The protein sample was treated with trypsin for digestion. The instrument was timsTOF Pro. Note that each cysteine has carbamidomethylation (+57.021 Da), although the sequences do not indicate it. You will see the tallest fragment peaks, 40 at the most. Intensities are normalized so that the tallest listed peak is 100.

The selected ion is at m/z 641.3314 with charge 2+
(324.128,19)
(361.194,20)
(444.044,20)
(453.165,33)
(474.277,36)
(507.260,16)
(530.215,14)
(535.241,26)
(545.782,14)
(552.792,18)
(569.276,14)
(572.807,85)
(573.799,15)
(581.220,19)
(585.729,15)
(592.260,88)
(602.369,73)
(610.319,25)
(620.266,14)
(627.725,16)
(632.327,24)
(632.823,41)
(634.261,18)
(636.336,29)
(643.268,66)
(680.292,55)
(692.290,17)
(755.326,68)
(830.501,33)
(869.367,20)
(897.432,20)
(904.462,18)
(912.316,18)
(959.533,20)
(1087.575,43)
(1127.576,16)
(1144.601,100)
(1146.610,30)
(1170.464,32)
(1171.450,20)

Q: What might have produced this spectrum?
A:
1. HGEEQVKIWR (99%)

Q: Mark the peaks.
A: {"y2": 361.19, "y3": 474.28, "y4": 602.37, "y8": 1087.58, "y9": 1144.60, "y9++": 572.81, "b3": 324.13, "b4": 453.17, "b5": 581.22, "b6": 680.29, "y9-NH3": 1127.58, "precursor-H2O++": 632.33, "precursor-NH3++": 632.82}

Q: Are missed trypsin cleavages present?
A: 1, after K7.

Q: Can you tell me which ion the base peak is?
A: The ion observed at m/z 1144.601 is y9. It represents the last 9 residues (GEEQVKIWR), charge 1+.